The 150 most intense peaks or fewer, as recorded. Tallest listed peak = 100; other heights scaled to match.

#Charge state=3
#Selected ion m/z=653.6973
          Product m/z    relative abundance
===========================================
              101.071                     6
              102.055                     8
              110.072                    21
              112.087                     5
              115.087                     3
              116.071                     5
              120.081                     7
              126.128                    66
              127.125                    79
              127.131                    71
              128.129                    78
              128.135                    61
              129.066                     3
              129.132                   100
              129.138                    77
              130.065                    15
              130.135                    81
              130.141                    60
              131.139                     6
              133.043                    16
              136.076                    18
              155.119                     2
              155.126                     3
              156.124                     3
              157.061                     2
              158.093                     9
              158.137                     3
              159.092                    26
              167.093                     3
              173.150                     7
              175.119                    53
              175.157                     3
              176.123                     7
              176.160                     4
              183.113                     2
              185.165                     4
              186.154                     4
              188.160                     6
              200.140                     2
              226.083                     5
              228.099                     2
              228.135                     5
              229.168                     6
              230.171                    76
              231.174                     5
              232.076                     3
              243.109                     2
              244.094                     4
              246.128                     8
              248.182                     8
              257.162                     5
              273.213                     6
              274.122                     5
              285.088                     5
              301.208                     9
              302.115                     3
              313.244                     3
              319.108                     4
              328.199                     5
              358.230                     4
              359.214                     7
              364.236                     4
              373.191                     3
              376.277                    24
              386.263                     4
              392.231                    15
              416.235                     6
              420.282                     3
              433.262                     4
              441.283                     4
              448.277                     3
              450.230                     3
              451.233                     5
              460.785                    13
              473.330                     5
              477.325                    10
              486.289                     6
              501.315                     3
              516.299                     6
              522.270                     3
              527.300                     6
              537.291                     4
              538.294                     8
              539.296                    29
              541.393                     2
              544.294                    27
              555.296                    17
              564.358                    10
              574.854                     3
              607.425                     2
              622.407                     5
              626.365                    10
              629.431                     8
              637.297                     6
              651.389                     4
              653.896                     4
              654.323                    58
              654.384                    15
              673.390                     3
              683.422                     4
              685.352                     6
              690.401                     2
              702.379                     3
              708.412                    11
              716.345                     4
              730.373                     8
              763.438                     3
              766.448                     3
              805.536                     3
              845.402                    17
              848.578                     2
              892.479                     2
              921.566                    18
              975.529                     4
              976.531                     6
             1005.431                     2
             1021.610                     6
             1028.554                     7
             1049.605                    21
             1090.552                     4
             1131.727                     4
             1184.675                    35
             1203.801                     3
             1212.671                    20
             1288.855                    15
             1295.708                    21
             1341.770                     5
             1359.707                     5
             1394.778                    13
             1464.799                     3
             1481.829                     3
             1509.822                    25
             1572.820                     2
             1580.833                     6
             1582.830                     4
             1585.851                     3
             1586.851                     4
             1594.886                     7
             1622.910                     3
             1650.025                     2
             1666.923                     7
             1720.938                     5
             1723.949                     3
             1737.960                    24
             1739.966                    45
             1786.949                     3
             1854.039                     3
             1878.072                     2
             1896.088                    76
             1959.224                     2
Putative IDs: {"[TMT6plex]-AFK[TMT6plex]DEYM[Oxidation]VNLVR": "99%"}
Modified residues: a TMT 6/10/11-plex tag on the N-terminus, a TMT 6/10/11-plex tag on K3 and oxidation on M7
Formula: C83[13C]8H145N19[15N]2O24S
Theoretical neutral mass: 1958.0701 Da
Error: -0.0 ppm
Intensity explained: 55%
Bond coverage: 10 of 11
Taxon: Homo sapiens
Precursor neutral mass: 1958.070 Da
Annotation: 129.132 tag reporter; 130.135 tag reporter; 127.125 tag reporter; 128.129 tag reporter; 129.138 tag reporter; 230.171 whole tag; 127.131 tag reporter; 126.128 tag reporter; 128.135 tag reporter; 130.141 tag reporter; 175.119 y_1; 1184.675 a_6; 1049.605 b_5; 1295.708 b_7-CH4SO; 1212.671 b_6; 136.076 imm. Y; 1394.778 b_8-CH4SO; 460.785 b_4^2; 301.208 b_1; 158.093 y_1-NH3; 102.055 imm. E; 120.081 imm. F; 176.123 y_1+i; 1594.886 y_11-CH4SO; 273.213 a_1; 516.299 b_5-H2O^2; 131.139 tag reporter; 1021.610 a_5; 231.174 whole tag+i; 1359.707 b_7; 257.162 y_2-NH3; 112.087 imm. R-NH3; 975.529 y_8-CH4SO; 683.422 y_6-CH4SO; 1090.552 y_9-CH4SO; 448.277 b_2; 501.315 y_4; 805.536 b_3; 420.282 a_2; 1572.820 b_9

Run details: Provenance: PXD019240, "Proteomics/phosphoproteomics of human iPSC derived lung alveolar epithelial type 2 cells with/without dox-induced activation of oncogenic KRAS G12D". Taxon: Homo sapiens. Experimental condition: strain: iPSC line with NKX2-1 GFP and SFTPC tdTomato reporters; material: iPSC-derived alveolar epithelial type 2 cells; genotype: doxycycline-inducible KRAS G12D in AAVS1; extract: whole proteome; tmt mix: doxycycline vs vehicle. Protease for the digest: trypsin. Tandem mass spectra were obtained on Q Exactive HF-X. The peak lists were processed by MaxQuant, which moves fragments of known charge to their 1+ m/z.